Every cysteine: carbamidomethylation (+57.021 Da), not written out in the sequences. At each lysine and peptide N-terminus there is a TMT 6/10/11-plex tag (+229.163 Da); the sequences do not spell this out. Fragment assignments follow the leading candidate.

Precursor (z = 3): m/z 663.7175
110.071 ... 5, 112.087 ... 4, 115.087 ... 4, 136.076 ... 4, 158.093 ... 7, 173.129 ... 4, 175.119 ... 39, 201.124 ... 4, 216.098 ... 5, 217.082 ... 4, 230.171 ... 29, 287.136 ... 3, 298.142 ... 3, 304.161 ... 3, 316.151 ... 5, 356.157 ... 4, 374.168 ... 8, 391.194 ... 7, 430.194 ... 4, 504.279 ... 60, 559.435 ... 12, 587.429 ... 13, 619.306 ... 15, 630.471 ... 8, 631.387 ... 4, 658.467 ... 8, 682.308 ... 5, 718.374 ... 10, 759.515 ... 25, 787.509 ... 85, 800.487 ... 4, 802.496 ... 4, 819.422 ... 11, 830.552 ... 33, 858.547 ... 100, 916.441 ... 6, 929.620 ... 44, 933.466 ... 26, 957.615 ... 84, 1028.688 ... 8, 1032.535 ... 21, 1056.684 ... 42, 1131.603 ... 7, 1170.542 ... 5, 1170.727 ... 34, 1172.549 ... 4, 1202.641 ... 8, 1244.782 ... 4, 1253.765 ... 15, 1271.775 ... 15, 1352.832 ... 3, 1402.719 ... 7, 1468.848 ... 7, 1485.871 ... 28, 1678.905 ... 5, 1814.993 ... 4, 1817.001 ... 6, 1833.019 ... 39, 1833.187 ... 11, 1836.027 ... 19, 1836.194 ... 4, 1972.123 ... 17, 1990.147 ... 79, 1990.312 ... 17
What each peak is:
y1 +R	175.119
y2 +E	304.161
y3 +S	391.194
y4 +I	504.279
y5 +D	619.306
y6 +V	718.374
y7 +T	819.422
y8 +N	933.466
y9 +V	1032.535
y10 +V	1131.603
y11 +A	1202.641
y13 +AE	1402.719
b1 +K	587.429
b2 +A	658.467
b3 +E	787.509
b4 +A	858.547
b5 +V	957.615
b6 +V	1056.684
b7 +N	1170.727
b8 +T	1271.775
b10 +VD	1485.871
y1-17	158.093
y2-17	287.136
y3-17	374.168
y8-17	916.441
b8-18	1253.765
b9-18	1352.832
b10-17	1468.848
a1	559.435
a2	630.471
a3	759.515
a4	830.552
a5	929.620
a6	1028.688
internal TV-28	173.129
internal TV	201.124
internal NT	216.098
internal SE	217.082
internal TVD-18	298.142
internal TVD	316.151
internal NTVD	430.194
imm(R-17)	112.087
whole tag	230.171
Best match: KAEAVVNTVDISER (99%)
Mods: only the fixed ones
Molecular formula: C80[13C]8H151N21[15N]2O28
Calculated mass: 1988.1308 Da
Error: -0.1 ppm
Explained intensity: 78%
Bonds covered: 13 of 13
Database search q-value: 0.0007
Protein's organism: Homo sapiens
Measured neutral mass: 1988.131 Da
Residues the ladder does not order: none

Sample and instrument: The specimen is from Homo sapiens. Sample details: strain: iPSC line with NKX2-1 GFP and SFTPC tdTomato reporters; material: iPSC-derived alveolar epithelial type 2 cells; genotype: doxycycline-inducible KRAS G12D in AAVS1; extract: whole proteome; tmt mix: doxycycline vs vehicle. Proteolysis was carried out with trypsin. Analysis was carried out on Q Exactive HF-X. Fragment peaks have been charge-reduced to 1+ wherever their charge could be determined.